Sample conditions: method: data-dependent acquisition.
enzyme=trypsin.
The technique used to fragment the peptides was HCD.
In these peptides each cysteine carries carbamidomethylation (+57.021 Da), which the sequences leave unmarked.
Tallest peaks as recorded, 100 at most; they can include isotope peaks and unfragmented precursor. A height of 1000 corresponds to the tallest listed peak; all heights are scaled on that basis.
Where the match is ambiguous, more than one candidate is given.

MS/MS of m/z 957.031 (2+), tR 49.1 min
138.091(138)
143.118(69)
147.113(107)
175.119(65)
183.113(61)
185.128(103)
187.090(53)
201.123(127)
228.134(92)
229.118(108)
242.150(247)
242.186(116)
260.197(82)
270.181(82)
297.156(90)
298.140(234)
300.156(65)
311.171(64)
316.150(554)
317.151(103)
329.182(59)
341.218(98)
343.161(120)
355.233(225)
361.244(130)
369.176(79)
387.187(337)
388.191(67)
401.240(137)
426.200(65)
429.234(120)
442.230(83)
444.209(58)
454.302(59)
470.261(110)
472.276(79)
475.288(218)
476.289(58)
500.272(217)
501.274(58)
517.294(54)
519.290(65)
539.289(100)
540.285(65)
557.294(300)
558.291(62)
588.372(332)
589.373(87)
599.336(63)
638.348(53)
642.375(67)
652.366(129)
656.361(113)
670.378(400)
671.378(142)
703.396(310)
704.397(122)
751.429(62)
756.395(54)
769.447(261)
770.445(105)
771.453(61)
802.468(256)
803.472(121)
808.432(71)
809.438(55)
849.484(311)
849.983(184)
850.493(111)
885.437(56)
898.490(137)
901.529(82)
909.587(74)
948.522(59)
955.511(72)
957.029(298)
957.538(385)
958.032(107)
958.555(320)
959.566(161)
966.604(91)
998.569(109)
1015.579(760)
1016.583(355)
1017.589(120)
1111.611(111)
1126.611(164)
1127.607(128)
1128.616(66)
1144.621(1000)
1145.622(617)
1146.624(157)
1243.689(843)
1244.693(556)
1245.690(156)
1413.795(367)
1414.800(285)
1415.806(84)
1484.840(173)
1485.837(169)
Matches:
#1 LSDLAK(+42.01)VEGGVVDLNTLK | very likely
Formula: C84H145N21O29
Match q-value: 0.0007
Stretches of unproven order: L1-S2
Fragment assignments: y11 1144.621, y12 1243.689, y10 1015.579, y11 M+1 1145.622, y12 M+1 1244.693, b3 316.150, b6 670.378, precursor²⁺ M+1 957.538, y13 1413.795, y10 M+1 1016.583, SDLA internal 387.187, y5 588.372, y6 703.396, precursor²⁺ 957.029, y13 M+1 1414.800, b7 769.447, y7 802.468, AK(+42.01) internal 242.150, b3-H2O 298.140, LAK(+42.01) internal 355.233, y4 475.288, b5 500.272, y14 1484.840, y14 M+1 1485.837, y11-H2O 1126.611, y11 M+2 1146.624, y12 M+2 1245.690, b6 M+1 671.378, b8 898.490, a4 401.240, y3 361.244, b6-H2O 652.366, y11-H2O M+1 1127.607, b2 201.123, y6 M+1 704.397, y7 M+1 803.472, b4 429.234, y10 M+2 1017.589, DLN internal 343.161, y2-H2O 242.186, DLAK(+42.01) internal 470.261, DL internal 229.118, precursor²⁺ M+2 958.032, y1 147.113, b7 M+1 770.445, b3 M+1 317.151, LA internal 185.128, AK(+42.01)V internal 341.218, LN internal 228.134, y5 M+1 589.373, y13 M+2 1415.806, VDLN internal 442.230, K(+42.01)V internal 270.181, y8 901.529, y2 260.197, a5 472.276, imm K(ac) 143.118, SDLA internal M+1 388.191, y11-H2O M+2 1128.616, DLA internal 300.156, LNT-H2O internal 311.171, b7-H2O 751.429, b2-H2O 183.113, b7 M+2 771.453, LAK(+42.01)V internal 454.302, precursor-NH3²⁺ 948.522, LNT internal 329.182, b5 M+1 501.274, y4 M+1 476.289, DLNT internal 444.209